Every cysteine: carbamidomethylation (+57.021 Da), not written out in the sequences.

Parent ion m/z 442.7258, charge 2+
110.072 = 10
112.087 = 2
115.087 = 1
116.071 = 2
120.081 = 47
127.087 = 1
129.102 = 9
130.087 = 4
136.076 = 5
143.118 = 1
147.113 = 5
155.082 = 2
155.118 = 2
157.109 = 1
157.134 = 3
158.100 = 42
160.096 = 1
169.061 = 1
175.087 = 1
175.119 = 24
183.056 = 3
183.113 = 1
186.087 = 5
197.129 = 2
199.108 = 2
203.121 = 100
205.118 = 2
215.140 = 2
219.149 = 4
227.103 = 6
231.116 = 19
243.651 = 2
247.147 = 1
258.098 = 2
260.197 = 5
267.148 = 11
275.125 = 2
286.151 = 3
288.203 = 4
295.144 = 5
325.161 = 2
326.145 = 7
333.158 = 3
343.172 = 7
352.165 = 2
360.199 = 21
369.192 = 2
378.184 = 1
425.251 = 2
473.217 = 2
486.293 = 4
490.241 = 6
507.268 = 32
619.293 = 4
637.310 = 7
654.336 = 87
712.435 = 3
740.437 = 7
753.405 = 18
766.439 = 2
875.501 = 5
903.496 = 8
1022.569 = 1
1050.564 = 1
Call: MVFFGQR 98%
PTMs: none
Calculated monoisotopic mass: 883.4374 Da
Share of listed intensity explained: 70%
Backbone bonds with an ion: 5 of 6
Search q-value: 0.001
Measured neutral mass: 883.437 Da
Stretches of unproven order: G5-Q6
Matched peaks:
112.087 → imm. R-NH3
120.081 → imm. F
157.109 → y_1-H2O
175.119 → y_1
186.087 → internal GQ
203.121 → a_2
219.149 → internal VF-CO
231.116 → b_2
247.147 → internal VF
267.148 → internal FF-CO
286.151 → y_2-NH3
295.144 → internal FF
333.158 → internal FGQ
343.172 → y_3-NH3
352.165 → internal FFG
360.199 → y_3
378.184 → b_3
490.241 → y_4-NH3
507.268 → y_4
637.310 → y_5-NH3
654.336 → y_5
753.405 → y_6

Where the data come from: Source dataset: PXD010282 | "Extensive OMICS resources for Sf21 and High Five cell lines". Organisms in this study: Spodoptera frugiperda and Trichoplusia ni. Cell pellets lysed by sonication in RapiGest, reduced/alkylated, TCA precipitated, LysC/trypsin digested, HLB desalted, offline high-pH RP fractionation into 10 pooled fractions; nanoLC-MS/MS DDA HCD on Orbitrap Fusion Lumos. Sample conditions: strain: Sf21; material: cells; extract: tryptic peptides, high pH reversed-phase prefractionated; method: MaxQuant Andromeda peak list, HCD FTMS. Cleaved with trypsin. Peaks come from MaxQuant's processed lists, in which most multiply charged fragments are given as 1+.